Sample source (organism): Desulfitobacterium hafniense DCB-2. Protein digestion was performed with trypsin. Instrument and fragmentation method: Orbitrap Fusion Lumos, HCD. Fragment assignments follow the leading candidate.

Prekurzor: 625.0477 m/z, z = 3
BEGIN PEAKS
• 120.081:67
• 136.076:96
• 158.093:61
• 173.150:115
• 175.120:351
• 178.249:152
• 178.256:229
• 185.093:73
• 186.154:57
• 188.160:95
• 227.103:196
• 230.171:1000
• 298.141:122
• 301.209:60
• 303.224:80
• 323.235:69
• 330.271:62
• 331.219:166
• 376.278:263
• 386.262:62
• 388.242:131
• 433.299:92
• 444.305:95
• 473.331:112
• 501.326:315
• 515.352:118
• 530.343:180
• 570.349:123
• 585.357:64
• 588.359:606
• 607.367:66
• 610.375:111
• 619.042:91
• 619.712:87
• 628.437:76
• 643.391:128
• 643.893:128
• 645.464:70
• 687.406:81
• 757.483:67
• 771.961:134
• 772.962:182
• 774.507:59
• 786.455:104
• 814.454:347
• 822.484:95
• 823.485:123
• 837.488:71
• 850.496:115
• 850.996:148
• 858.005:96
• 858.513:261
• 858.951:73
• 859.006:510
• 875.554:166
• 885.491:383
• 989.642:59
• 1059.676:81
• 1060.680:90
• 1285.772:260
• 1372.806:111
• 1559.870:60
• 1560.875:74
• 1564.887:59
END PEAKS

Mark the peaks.
175.120 -> y1 +R; 645.464 -> y3 +LK(+229.16); 323.235 -> y3²⁺; 774.507 -> y4 +E; 875.554 -> y5 +T; 1059.676 -> y7 +AI; 530.343 -> y7²⁺; 1285.772 -> y9 +PE; 643.391 -> y9²⁺; 1372.806 -> y10 +S; 771.961 -> y12²⁺ +GL; 331.219 -> b1 +(+229.16)-T; 388.242 -> b2 +G; 501.326 -> b3 +L; 588.359 -> b4 +S; 814.454 -> b6 +PE; 885.491 -> b7 +A; 158.093 -> y1-NH3; 515.352 -> y2-NH3; 628.437 -> y3-NH3; 757.483 -> y4-NH3; 570.349 -> b4-H2O; 303.224 -> a1; 473.331 -> a3; 786.455 -> a6; 619.042 -> precursor-H2O³⁺; 185.093 -> int. SP; 227.103 -> int. PE; 298.141 -> int. PEA; 230.171 -> intact tag; 643.893 -> y9²⁺ iso1; 1060.680 -> y7 iso1

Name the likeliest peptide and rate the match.
(+229.16)-TGLSPEAITELK(+229.16)R
Estimated confidence: confident
Lower-ranked matches: nothing close

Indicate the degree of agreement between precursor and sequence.
The m/z should be 625.0435 in theory, so the error is +6.8 ppm.

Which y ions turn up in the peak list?
y1, y3, y4, y5, y7, y9, y10 and y12.